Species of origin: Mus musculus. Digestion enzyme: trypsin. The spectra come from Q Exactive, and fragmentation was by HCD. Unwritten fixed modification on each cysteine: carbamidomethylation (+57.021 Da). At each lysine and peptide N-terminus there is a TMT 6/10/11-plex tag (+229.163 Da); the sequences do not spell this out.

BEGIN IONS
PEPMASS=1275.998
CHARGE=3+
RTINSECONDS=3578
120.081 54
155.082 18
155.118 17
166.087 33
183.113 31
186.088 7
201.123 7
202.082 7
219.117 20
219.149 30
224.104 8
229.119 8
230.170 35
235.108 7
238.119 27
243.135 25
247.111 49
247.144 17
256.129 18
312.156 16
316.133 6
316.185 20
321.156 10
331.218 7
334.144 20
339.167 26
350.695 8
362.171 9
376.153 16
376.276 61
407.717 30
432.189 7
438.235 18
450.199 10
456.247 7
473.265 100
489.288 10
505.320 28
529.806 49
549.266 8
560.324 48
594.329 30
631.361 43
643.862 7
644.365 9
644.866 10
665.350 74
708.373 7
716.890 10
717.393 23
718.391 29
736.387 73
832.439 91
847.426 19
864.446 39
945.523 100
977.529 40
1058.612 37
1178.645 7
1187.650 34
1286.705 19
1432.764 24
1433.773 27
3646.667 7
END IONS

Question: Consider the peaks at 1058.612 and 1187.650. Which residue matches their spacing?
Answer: Peak-to-peak difference 129.038; matches glutamate (E), residue mass 129.043.

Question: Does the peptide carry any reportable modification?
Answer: Yes, list oxidation on M19.

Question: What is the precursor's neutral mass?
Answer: First m/z − 1.00728, then × 3: 3824.972 Da.

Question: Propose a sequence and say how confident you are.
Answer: TGTAASNLIEVFVDGQSVM(ox)VEPGTTVLQACEK
Posterior probability: 0.98

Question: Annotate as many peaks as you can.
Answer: imm F 120.081; int PG 155.082; int TV-H2O 183.113; int GQ 186.088; int TV 201.123; int SN 202.082; int VM(ox)-CO 219.117; int VF-CO 219.149; int EV 229.119; cleaved tag 230.170; int PGT-H2O 238.119; int IE 243.135; int VM(ox) 247.111; int VF 247.144; int PGT 256.129; int SVM(ox)-H2O 316.133; b1 331.218; int SVM(ox) 334.144; int FVD 362.171; int M(ox)VE 376.153; y1 376.276; int PGTTV 456.247; b3 489.288; y2 505.320; b4 560.324; b5 631.361; y3 665.350; y11-NH3^2+ 708.373; y11^2+ 716.890; b6 718.391; y4 736.387; b7 832.439; y5-NH3 847.426; y5 864.446; b8 945.523; y6 977.529; b9 1058.612; b10 1187.650; b11 1286.705; y11 1432.764; b12 1433.773